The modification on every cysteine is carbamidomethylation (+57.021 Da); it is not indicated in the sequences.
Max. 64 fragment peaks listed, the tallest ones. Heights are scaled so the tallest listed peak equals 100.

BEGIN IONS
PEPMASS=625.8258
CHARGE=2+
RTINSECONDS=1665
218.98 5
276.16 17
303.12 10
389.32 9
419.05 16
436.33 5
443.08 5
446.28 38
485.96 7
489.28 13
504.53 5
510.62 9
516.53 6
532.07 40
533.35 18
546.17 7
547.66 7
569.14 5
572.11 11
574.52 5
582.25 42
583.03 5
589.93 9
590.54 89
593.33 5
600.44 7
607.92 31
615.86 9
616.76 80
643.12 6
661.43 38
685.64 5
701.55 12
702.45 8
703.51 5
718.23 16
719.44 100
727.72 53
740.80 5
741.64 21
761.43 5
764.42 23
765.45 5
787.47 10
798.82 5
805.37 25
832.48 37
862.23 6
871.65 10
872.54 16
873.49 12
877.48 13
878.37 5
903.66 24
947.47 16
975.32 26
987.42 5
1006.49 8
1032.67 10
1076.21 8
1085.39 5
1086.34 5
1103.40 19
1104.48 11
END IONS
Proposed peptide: AFEAIEGSGLTR, probability 99%
Elemental formula: C54H87N15O19 | Precursor error: +5.4 ppm | Backbone bonds with an ion: 9 of 11 | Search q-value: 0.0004
Matched peaks: 276.16 [y2], 389.32 [y3], 446.28 [y4], 533.35 [y5], 719.44 [y7], 832.48 [y8], 903.66 [y9], 1032.67 [y10], 218.98 [b2], 419.05 [b4], 532.07 [b5], 661.43 [b6], 718.23 [b7], 805.37 [b8], 862.23 [b9], 975.32 [b10], 787.47 [b8-H2O], 947.47 [a10], 590.54 [y6 or y11^2], 616.76 [p-H2O^2]

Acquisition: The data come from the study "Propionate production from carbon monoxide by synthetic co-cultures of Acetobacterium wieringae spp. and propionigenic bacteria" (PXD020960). Species listed for the study: Acetobacterium wieringae and Anaerotignum neopropionicum DSM 3847. Recorded for this sample: strain: Acetobacterium wieringae strain JM + Anaerotignum neopropionicum DSM 3847; material: cell pellet; treatment: carbon monoxide with 20 mM acetate; medium: basal medium with 1 mM formate, 0.1 g/L yeast extract, 20 mM acetate, CO/N2/CO2 (50:30:20) headspace; time: day 15; extract: SDS lysate, in-gel trypsin digest; fraction: gel slice 2. Proteolysis: trypsin. Acquisition: CID on LTQ Orbitrap. MS2 resolution: low (0.5 m/z tolerance).